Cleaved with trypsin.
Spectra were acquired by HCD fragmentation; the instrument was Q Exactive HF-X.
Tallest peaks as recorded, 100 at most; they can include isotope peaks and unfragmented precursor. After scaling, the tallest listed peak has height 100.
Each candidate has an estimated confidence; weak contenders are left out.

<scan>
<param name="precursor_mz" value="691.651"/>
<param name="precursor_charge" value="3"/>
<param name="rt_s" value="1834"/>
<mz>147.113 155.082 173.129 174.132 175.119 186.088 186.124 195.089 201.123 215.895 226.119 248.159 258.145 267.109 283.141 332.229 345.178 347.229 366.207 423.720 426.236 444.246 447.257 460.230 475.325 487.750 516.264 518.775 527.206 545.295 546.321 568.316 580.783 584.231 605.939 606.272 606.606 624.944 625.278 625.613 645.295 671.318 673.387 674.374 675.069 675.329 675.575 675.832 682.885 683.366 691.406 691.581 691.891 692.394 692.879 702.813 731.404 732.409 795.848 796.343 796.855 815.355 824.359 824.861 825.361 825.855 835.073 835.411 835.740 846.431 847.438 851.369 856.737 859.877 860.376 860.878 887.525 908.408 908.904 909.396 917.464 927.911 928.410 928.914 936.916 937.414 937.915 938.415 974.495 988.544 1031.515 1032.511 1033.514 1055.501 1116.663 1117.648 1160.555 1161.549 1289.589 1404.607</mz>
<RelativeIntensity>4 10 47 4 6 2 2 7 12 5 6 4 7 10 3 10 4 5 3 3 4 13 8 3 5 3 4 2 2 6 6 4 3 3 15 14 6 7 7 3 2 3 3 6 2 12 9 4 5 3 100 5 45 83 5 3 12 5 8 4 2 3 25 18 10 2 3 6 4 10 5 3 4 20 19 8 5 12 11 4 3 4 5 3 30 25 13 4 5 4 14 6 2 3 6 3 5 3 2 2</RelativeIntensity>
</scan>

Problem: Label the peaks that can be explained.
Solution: y1 = 147.113 | GP internal = 155.082 | a2 = 173.129 | a2 isotope = 174.132 | GQ internal = 186.088 | GK internal = 186.124 | b2 = 201.123 | GPA internal = 226.119 | b3 = 258.145 | GPAG internal = 283.141 | y3 = 332.229 | y7^2+ = 366.207 | y8^2+ = 423.720 | b5 = 426.236 | y4 = 447.257 | y10^2+ = 487.750 | y11^2+ = 516.264 | PAGGED internal = 527.206 | y5 = 546.321 | y12^2+ = 580.783 | y19^3+ = 605.939 | y19^3+ isotope = 606.272 | y19^3+ 2nd isotope = 606.606 | y20^3+ = 624.944 | y20^3+ isotope = 625.278 | y20^3+ 2nd isotope = 625.613 | y13^2+ = 645.295 | y6 = 674.374 | y14^2+ = 702.813 | y7 = 731.404 | y7 isotope = 732.409 | y16^2+ = 795.848 | y16^2+ isotope = 796.343 | y17-18^2+ = 815.355 | y17^2+ = 824.359 | y17^2+ isotope = 824.861 | y17^2+ 2nd isotope = 825.361 | y8 = 846.431 | y8 isotope = 847.438 | y18-17^2+ = 851.369 | y18^2+ = 859.877 | y18^2+ isotope = 860.376 | y18^2+ 2nd isotope = 860.878 | y19^2+ = 908.408 | y19^2+ isotope = 908.904 | y9 = 917.464 | y20-18^2+ = 927.911 | y20-17^2+ = 928.410 | y20-17^2+ isotope = 928.914 | y20^2+ = 936.916 | y20^2+ isotope = 937.414 | y20^2+ 2nd isotope = 937.915 | y20^2+ 3rd isotope = 938.415 | y10 = 974.495 | y11 = 1031.515 | y11 isotope = 1032.511 | y11 2nd isotope = 1033.514 | y12 = 1160.555 | y12 isotope = 1161.549 | y13 = 1289.589 | y14 = 1404.607

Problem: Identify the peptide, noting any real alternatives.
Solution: SLGPAGGEDEEGGADGQVDGKK
Assignment confidence: 99%